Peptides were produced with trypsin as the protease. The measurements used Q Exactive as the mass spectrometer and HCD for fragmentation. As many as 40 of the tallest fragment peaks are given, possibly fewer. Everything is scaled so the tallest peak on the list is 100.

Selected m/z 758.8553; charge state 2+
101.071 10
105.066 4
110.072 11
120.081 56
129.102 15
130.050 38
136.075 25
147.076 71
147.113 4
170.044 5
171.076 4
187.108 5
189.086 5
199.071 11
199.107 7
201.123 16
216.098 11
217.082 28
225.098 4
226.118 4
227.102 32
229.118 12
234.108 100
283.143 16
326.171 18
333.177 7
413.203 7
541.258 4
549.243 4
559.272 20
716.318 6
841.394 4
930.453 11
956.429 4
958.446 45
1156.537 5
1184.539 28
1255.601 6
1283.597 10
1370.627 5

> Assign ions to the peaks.
- 101.071: imm(Q)
- 130.050: y1-NH3
- 147.076: y1
- 187.108: internal VS
- 199.107: internal EP-CO
- 201.123: a2
- 216.098: y2-H2O
- 217.082: y2-NH3
- 227.102: internal EP
- 229.118: b2
- 234.108: y2
- 326.171: internal PEV
- 333.177: y3
- 413.203: internal PEVS
- 541.258: y5-H2O
- 559.272: y5
- 716.318: b6
- 930.453: a8
- 958.446: b8
- 1156.537: y10-NH3
- 1184.539: b10
- 1283.597: b11
- 1370.627: b12

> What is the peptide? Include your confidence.
VEDTDRLEPEVSQ, almost certain

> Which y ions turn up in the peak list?
y1, y2, y3 and y5.

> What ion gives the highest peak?
Ion: y2. m/z: 234.108. Corresponds to the last 2 residues (SQ), charge 1+.

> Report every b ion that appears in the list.
b2, b6, b8, b10, b11 and b12.

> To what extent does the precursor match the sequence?
The m/z calculates to 758.8599, so the error is -6.1 ppm.